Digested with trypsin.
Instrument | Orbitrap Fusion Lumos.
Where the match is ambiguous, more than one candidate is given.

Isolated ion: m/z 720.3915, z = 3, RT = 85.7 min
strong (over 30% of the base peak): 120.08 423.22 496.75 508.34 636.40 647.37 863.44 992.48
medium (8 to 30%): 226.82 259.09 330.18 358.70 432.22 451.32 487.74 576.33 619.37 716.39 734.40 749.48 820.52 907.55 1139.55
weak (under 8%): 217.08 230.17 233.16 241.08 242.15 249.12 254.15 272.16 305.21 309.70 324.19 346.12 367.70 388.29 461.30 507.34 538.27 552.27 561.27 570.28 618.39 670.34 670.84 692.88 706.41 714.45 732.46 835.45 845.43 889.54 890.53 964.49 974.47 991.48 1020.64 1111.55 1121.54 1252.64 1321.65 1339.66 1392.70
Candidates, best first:
- (+304.21)-GVDASEEFLSALQGK(+304.21) | 90%
Precursor error: -11.1 ppm; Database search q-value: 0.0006; Species: Bdellovibrio bacteriovorus; Observed mass: 2158.153 Da; Order taken from the database: G1-V2
Marked peaks: imm. F 120.08, internal SE 217.08, internal EE-H2O 241.08, internal LQ 242.15, internal LSA-H2O 254.15, internal EE 259.09, internal LSA 272.16, whole tag 305.21, internal SEE 346.12, y1 451.32, b2 461.30, y2 508.34, b3 576.33, y3-H2O 618.39, y3-NH3 619.37, y3 636.40, b4 647.37, a5 706.41, b5-H2O 716.39, y4-NH3 732.46, b5 734.40, y4 749.48, y5 820.52, a6 835.45, b6-H2O 845.43, b6 863.44, y6-H2O 889.54, y6-NH3 890.53, y6 907.55, a7 964.49, b7-H2O 974.47, b7 992.48, y7 1020.64, a8 1111.55, b8-H2O 1121.54, b8 1139.55, b9 1252.64, b10-H2O 1321.65, b10 1339.66, b11-H2O 1392.70